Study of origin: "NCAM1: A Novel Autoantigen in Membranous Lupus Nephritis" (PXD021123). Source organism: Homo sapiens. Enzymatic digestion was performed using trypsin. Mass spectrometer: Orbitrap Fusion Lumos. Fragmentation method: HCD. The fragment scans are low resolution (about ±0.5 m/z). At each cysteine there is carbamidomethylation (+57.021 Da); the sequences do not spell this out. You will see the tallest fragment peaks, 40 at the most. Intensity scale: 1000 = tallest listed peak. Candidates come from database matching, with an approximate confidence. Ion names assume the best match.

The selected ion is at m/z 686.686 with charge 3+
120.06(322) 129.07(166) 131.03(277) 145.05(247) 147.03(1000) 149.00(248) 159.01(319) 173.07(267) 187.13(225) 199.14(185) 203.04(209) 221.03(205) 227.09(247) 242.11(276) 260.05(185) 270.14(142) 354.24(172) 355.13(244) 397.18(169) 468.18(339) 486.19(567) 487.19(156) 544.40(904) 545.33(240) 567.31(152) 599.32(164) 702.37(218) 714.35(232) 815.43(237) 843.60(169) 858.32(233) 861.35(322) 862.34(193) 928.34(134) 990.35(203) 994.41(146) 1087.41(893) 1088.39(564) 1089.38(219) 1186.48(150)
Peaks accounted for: y1 (147.03) | y3 (397.18) | y3(2+) (199.14) | y4 (468.18) | y5 (567.31) | y6 (714.35) | y7 (861.35) | y8 (990.35) | y9 (1087.41) | y9(2+) (544.40) | y15(2+) (843.60) | b2 (173.07) | b3 (260.05) | b4(2+) (187.13) | b9 (858.32) | b10(2+) (486.19) | b12(2+) (599.32) | y1-H2O (129.07) | b3-H2O (242.11) | b4-H2O (355.13) | a2 (145.05) | F immonium (120.06) | y7 M+1 (862.34) | y9 M+1 (1088.39)
Assignment: TASLPATTDLPEFFVASYK [confident, 99%]
Chemical formula: C96H144N20O30; Matched intensity: 71%; Bond coverage: 12 of 18; Protein's organism: Homo sapiens; Neutral mass: 2057.036 Da; Peptide ends: one end was not made by the enzyme; Order taken from the database: T1-A2, P5-D9, S17-Y18